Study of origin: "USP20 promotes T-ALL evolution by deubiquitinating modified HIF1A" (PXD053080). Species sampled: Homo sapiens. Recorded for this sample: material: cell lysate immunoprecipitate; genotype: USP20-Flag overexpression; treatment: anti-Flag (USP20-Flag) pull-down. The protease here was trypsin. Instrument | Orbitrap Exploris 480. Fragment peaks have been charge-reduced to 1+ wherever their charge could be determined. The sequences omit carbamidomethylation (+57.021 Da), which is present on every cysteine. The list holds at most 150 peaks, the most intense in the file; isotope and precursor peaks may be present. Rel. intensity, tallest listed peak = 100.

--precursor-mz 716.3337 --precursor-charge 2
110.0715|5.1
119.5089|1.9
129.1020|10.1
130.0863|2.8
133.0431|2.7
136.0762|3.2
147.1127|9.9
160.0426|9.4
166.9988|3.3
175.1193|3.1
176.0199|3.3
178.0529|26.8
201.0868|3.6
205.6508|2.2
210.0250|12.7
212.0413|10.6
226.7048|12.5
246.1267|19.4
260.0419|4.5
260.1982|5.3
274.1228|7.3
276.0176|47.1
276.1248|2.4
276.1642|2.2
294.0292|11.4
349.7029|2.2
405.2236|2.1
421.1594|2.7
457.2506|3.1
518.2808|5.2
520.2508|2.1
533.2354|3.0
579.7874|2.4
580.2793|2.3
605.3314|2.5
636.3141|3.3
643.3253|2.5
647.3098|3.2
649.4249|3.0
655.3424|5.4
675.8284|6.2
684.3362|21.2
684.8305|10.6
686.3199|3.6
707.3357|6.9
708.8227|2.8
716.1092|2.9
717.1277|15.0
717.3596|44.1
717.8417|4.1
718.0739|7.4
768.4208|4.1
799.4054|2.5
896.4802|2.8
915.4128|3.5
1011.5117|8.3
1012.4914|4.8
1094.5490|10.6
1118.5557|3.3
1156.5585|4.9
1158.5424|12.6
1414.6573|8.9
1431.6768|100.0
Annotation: 110.0715 immonium H, 129.1020 y1-18, 130.0863 y1-17, 133.0431 a1, 147.1127 y1, 246.1267 a2, 260.1982 y2, 274.1228 b2, 421.1594 b3, 518.2808 y4, 579.7874 y9^2, 636.3141 y10^2, 655.3424 y5, 684.3362 precursor-64^2, 707.3357 precursor-18^2, 768.4208 y6, 896.4802 y7, 1011.5117 y8, 1094.5490 y9-64, 1158.5424 y9
Likeliest peptide: CLM(ox)DQLHEELK
Confidence: confident, 99%
Formula: C59H98N16O21S2; Monoisotopic mass: 1430.6534 Da; Precursor error: -0.4 ppm; Explained intensity: 26%; Bond coverage: 9 of 10; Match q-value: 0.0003; Source protein: Ubiquitin carboxyl-terminal hydrolase 20 (USP20, Q9Y2K6); Observed mass: 1430.653 Da; Order taken from the database: none